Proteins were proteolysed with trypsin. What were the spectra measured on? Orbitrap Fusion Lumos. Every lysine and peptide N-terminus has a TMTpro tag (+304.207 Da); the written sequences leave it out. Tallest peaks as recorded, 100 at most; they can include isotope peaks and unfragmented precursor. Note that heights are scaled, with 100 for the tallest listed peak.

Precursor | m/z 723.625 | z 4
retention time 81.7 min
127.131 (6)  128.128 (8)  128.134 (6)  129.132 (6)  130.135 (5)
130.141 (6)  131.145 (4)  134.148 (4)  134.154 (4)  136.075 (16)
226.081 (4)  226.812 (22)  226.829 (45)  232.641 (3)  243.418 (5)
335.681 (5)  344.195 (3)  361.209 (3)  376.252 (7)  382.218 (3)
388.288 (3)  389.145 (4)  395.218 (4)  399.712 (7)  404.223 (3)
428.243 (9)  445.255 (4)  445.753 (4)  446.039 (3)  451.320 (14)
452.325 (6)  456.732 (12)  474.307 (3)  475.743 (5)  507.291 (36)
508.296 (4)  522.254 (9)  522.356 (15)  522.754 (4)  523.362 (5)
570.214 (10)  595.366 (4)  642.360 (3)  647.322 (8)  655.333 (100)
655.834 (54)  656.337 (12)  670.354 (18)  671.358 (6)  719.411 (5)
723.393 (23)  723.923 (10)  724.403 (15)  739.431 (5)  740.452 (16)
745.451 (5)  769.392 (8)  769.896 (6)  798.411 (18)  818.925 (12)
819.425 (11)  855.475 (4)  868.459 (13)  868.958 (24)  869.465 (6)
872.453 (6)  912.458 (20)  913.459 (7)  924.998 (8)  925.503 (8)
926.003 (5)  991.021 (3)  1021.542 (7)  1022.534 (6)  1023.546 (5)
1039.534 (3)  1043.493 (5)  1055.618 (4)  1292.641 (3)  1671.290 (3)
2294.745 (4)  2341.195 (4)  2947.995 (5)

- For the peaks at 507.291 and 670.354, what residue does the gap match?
  The distance between the peaks is 163.063, which fits the residue mass of tyrosine (Y), 163.063.

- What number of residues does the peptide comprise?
  It contains 22 residues.

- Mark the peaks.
  740.452,y6
855.475,y7 +D
428.243,y7(2+)
655.333,y11(2+)
769.392,y13(2+) +ID
818.925,y14(2+) +V
868.459,y15(2+) +V
924.998,y16(2+) +L
376.252,b1 +A
507.291,b2 +M
670.354,b3 +Y
798.411,b4 +Q
912.458,b5 +N
1043.493,b6 +M
595.366,y5-NH3
1292.641,y11-NH3
642.360,a3
570.214,int PNQDD
136.075,Imm-Y
127.131,reporter ion
128.128,reporter ion
128.134,reporter ion
129.132,reporter ion
130.135,reporter ion
130.141,reporter ion
131.145,reporter ion
134.148,reporter ion
134.154,reporter ion
508.296,b2 M+1
655.834,y11(2+) M+1
656.337,y11(2+) M+2
671.358,b3 M+1
769.896,y13(2+) M+1
819.425,y14(2+) M+1
868.958,y15(2+) M+1
869.465,y15(2+) M+2
913.459,b5 M+1
925.503,y16(2+) M+1
926.003,y16(2+) M+2

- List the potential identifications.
    AMYQNMLVVIDPNQDDQPALRR | confident

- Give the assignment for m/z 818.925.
  The m/z 818.925 peak is y14(2+), meaning the last 14 residues (VIDPNQDDQPALRR), charge 2+.

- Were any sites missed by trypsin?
  missed=1; after R21.

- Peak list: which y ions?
  y6, y7, y11, y13, y14, y15 and y16.

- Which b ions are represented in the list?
  b1, b2, b3, b4, b5 and b6.